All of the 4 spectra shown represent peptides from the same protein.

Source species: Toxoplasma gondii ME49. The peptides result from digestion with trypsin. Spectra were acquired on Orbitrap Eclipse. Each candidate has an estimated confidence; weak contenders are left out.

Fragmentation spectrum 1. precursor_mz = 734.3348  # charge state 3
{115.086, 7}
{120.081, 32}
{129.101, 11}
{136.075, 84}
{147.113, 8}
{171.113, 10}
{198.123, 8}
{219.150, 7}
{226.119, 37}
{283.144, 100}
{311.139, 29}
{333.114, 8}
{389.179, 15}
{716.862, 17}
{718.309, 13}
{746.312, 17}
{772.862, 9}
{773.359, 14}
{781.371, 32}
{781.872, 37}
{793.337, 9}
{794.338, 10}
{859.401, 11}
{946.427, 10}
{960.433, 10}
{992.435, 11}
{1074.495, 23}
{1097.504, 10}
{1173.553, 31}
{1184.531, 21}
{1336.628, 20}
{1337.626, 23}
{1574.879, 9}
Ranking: {"YFVDDPQYVNTLHDSMEK": "99%"}
Peak assignments: 120.081 immonium F, 129.101 y1-H2O, 136.075 immonium Y, 147.113 y1, 198.123 internal-PQ-CO, 226.119 internal-PQ, 283.144 a2, 311.139 b2, 389.179 y3-H2O, 746.312 y6, 772.862 y13-NH3++, 773.359 y13-NH3++ M+1, 781.371 y13++, 781.872 y13++ M+1, 859.401 y7, 960.433 y8, 1074.495 y9, 1173.553 y10, 1336.628 y11, 1337.626 y11 M+1

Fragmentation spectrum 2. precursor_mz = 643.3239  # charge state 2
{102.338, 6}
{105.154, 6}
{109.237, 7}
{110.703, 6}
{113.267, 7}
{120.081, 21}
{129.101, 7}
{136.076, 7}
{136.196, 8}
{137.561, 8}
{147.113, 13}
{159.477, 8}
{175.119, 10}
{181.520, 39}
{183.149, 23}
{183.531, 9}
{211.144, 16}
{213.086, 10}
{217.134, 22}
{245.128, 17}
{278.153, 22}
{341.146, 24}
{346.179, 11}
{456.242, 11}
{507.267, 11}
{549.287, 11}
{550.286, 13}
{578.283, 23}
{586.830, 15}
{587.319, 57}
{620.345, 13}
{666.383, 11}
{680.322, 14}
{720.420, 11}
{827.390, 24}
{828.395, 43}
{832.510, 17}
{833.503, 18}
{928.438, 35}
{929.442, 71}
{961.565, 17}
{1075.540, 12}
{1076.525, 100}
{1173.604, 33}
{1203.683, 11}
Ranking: {"LPFTFMNPYR": "99%"}
Peak assignments: 120.081 immonium F, 136.076 immonium Y, 175.119 y1, 183.149 a2, 211.144 b2, 549.287 y4, 680.322 y5, 827.390 y6, 928.438 y7

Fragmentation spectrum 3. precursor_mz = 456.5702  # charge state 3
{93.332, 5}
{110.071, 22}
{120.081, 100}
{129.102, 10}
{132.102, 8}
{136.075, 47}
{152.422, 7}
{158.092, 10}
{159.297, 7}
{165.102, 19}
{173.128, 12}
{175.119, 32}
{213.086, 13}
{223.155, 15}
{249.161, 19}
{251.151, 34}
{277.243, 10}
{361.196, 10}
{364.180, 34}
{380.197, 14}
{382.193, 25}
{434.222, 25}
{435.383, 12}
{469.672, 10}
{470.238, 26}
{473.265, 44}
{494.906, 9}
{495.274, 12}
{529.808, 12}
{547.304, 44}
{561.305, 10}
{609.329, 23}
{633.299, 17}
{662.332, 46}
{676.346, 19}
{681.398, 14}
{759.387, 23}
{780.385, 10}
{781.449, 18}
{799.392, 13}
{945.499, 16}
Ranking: {"HLMLNPDIC(cam)VR": "99%"}
Peak assignments: 110.071 immonium H, 158.092 y1-NH3, 175.119 y1, 213.086 internal-PD, 223.155 a2, 251.151 b2, 364.180 b3-H2O, 380.197 y6++, 382.193 b3, 434.222 y3, 495.274 b4, 547.304 y4, 609.329 b5, 662.332 y5, 759.387 y6

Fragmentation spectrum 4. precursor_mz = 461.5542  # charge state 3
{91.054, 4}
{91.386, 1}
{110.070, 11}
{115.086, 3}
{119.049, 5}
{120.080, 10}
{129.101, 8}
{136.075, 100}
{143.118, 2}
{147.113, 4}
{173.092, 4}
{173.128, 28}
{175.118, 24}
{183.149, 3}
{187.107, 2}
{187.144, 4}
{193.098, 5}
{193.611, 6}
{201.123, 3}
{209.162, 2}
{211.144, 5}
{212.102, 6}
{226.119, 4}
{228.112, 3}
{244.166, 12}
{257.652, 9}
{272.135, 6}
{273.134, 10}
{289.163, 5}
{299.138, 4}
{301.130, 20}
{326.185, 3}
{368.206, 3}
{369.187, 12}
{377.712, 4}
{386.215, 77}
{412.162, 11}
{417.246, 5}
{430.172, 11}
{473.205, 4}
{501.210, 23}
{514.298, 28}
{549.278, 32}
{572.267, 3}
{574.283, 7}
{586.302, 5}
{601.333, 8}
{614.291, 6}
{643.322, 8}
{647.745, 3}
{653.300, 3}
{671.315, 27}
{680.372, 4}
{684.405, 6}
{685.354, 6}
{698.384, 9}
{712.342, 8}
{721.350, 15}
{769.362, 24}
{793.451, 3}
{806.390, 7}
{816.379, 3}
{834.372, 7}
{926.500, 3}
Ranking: {"HYEALGYYPNR": "99%"}
Peak assignments: 110.070 immonium H, 136.075 immonium Y, 175.118 y1, 193.611 y3++, 212.102 internal-PN, 272.135 y2-NH3, 273.134 a2, 289.163 y2, 301.130 b2, 368.206 y3-H2O, 369.187 y3-NH3, 386.215 y3, 412.162 b3-H2O, 430.172 b3, 501.210 b4, 549.278 y4, 586.302 a5, 614.291 b5, 643.322 a6, 653.300 b6-H2O, 671.315 b6, 712.342 y5, 769.362 y6, 834.372 b7

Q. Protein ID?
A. NADH-ubiquinone reductase complex 1 MLRQ subunit (TGME49_306670, A0A125YY21).

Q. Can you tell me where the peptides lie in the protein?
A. HLMLNPDICVR (101-111), LPFTFMNPYR (174-183), YFVDDPQYVNTLHDSMEK (184-201), HYEALGYYPNR (202-212).

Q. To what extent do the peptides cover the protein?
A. 23% of the protein: 50 of 220 residues.